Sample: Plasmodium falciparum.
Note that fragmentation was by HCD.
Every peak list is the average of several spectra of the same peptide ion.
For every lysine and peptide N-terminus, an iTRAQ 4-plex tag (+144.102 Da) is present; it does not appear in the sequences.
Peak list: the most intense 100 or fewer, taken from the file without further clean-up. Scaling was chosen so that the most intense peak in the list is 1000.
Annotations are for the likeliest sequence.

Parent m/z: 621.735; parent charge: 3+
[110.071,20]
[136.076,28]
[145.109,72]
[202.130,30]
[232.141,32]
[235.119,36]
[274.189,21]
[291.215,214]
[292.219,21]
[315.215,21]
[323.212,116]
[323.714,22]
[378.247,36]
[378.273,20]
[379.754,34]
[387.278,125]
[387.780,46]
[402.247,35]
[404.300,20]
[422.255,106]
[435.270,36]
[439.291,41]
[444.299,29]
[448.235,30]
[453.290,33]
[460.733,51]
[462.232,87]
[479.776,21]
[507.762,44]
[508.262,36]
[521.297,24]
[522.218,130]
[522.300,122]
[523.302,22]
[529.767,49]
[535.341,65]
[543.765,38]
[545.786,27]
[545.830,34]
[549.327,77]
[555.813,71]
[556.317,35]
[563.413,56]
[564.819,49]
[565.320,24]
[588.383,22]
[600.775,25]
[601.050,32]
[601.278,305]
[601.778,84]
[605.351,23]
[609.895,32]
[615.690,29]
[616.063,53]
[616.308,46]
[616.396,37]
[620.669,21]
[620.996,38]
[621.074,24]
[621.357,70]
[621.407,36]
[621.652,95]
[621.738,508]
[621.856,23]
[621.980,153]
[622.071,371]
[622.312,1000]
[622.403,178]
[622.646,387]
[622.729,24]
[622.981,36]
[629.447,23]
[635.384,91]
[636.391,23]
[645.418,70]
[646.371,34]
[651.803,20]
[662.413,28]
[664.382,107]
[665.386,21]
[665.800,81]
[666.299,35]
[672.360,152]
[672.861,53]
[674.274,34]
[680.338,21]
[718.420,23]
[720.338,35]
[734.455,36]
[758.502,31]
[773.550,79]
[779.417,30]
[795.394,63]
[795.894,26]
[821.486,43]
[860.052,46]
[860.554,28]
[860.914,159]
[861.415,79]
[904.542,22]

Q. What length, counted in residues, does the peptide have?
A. The peptide has 11 residues.

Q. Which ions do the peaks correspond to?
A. whole tag 145.11 | y1-NH3 274.19 | y1 291.22 | y1 isotope 292.22 | b3 2+ 323.21 | b3 2+ isotope 323.71 | b4 2+ 379.75 | y4 2+ 387.28 | y4 2+ isotope 387.78 | y5 2+ 444.30 | b5 2+ 453.29 | b7 2+ 545.83 | y2 563.41 | y8 2+ 609.90 | parent-NH3 3+ 616.06 | parent-NH3 3+ isotope 616.40 | parent 3+ 621.74 | parent 3+ isotope 622.07 | parent 3+ 2nd isotope 622.40 | parent 3+ 3rd isotope 622.73 | b3 645.42 | b4 758.50 | y4 773.55

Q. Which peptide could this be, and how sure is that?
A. KIDLFANPLKK
Reliability: very strong
Alternative assignments: none close

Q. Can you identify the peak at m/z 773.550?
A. m/z 773.550 is assigned as y4, that is, the last 4 residues (PLKK), charge 1+.

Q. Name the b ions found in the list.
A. b3, b4, b5 and b7.

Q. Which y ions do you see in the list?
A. y1, y2, y4, y5 and y8.